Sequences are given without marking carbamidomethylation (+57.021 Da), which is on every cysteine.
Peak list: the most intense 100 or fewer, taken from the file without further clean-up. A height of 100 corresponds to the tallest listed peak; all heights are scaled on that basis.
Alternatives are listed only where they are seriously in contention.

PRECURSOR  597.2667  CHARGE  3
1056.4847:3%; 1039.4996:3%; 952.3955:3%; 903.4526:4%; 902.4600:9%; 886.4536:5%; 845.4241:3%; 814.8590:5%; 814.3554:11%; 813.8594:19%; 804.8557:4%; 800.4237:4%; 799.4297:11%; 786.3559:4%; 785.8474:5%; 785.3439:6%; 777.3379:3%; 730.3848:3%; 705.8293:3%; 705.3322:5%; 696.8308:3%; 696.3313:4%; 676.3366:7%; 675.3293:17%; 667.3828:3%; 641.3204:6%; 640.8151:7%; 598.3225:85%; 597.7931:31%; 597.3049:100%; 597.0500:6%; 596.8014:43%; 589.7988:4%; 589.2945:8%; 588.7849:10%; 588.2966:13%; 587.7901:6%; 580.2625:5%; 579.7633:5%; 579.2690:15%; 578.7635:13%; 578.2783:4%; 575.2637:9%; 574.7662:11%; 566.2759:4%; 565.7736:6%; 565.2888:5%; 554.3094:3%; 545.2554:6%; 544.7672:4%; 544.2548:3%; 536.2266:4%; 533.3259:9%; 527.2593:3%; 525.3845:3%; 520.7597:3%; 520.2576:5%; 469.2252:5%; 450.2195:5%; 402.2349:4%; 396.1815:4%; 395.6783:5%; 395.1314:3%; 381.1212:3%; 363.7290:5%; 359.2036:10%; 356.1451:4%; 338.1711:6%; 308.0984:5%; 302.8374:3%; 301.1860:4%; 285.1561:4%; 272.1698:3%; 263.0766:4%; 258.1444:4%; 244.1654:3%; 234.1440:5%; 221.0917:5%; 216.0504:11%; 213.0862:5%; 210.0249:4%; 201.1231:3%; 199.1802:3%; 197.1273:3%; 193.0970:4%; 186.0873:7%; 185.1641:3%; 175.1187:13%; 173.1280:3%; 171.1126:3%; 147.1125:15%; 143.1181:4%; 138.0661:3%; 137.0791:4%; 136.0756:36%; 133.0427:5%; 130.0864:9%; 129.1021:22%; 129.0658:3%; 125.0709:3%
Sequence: YGCEGPSHGGLPGASSEK
Confidence: 99%
Modifications: only the fixed ones
Explained intensity: 30%
Bond coverage: 11 of 17
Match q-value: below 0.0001
From protein: Nuclear factor NF-kappa-B p100 subunit (Nfkb2, Q9WTK5)
Taxon: Mus musculus
Observed mass: 1788.778 Da
Identified fragments: 147.1125 is y1 +K; 450.2195 is y4 +SSE; 578.2783 is y6 +GA; 675.3293 is y7 +P; 338.1711 is y7²⁺; 845.4241 is y9 +GL; 902.4600 is y10 +G; 1039.4996 is y11 +H; 520.2576 is y11²⁺; 640.8151 is y14²⁺ +GPS; 705.3322 is y15²⁺ +E; 785.3439 is y16²⁺ +C; 813.8594 is y17²⁺ +G; 221.0917 is b2 +YG; 381.1212 is b3 +C; 129.1021 is y1-H2O; 130.0864 is y1-NH3; 258.1444 is y2-H2O; 696.3313 is y15-H2O²⁺; 804.8557 is y17-H2O²⁺; 193.0970 is a2; 133.0427 is imm C(cam); 136.0756 is imm Y; 137.0791 is imm Y 13C; 520.7597 is y11²⁺ 13C; 641.3204 is y14²⁺ 13C; 676.3366 is y7 13C; 696.8308 is y15-H2O²⁺ 13C; 705.8293 is y15²⁺ 13C; 785.8474 is y16²⁺ 13C; 786.3559 is y16²⁺ 13C2; 814.3554 is y17²⁺ 13C; 814.8590 is y17²⁺ 13C2

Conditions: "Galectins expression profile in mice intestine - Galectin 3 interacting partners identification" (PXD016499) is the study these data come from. The material is from Mus musculus. Proteolysis: trypsin. Fragmentation | HCD.